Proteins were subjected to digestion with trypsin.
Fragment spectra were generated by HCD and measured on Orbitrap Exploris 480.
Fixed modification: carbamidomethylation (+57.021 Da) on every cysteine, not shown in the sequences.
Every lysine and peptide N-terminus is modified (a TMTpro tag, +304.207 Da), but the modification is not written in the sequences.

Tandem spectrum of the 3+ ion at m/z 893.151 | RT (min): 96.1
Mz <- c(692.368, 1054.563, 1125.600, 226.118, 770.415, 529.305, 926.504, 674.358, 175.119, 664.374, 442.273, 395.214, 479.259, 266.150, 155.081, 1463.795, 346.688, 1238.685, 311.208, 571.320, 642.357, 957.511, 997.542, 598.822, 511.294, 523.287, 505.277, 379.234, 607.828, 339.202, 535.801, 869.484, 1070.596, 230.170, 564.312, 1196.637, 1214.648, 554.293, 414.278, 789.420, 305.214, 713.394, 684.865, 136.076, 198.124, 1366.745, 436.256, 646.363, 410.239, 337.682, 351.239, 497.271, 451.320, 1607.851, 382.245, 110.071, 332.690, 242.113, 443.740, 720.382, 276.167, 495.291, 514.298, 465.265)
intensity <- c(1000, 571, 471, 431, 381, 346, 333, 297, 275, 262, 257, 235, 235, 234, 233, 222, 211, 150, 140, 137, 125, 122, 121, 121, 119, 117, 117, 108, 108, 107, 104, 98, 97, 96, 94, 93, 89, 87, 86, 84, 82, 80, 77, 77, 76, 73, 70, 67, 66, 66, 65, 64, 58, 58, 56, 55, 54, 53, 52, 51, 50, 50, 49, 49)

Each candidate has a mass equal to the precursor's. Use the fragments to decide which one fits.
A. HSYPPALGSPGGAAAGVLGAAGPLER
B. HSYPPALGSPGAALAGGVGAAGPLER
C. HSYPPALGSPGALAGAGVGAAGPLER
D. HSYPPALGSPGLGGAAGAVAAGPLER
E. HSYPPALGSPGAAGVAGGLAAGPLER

C

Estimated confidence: firm
Peak assignments: 692.37: b3; 1054.56: y12; 1125.60: y13; 226.12: internal PGA; 770.42: y8; 529.31: b2; 926.50: y10; 674.36: b3-18; 175.12: y1; 664.37: a3; 442.27: b1; 395.21: b4^2+; 479.26: b6^2+; 266.15: internal PPA; 155.08: internal PG; 1463.80: y17; 346.69: b3^2+; 1238.69: y14; 571.32: y5; 642.36: y6; 957.51: b6; 997.54: y11; 598.82: b9-18^2+; 511.29: b2-18; 523.29: internal PPALGS; 379.23: internal PPAL; 607.83: b9^2+; 339.20: internal PALG; 535.80: b7^2+; 869.48: y9; 1070.60: b7; 564.31: b8^2+; 1196.64: b9-18; 1214.65: b9; 554.29: y5-17; 414.28: a1; 789.42: b4; 305.21: cleaved tag; 713.39: y7; 684.87: b11^2+; 136.08: imm(Y); 1366.75: y16; 436.26: internal PPALG; 646.36: y15-18^2+; 410.24: internal PGALA; 337.68: b3-18^2+; 497.27: y4-17; 1607.85: y19; 110.07: imm(H); 242.11: internal GSP; 443.74: b5^2+; 720.38: b12^2+; 514.30: y4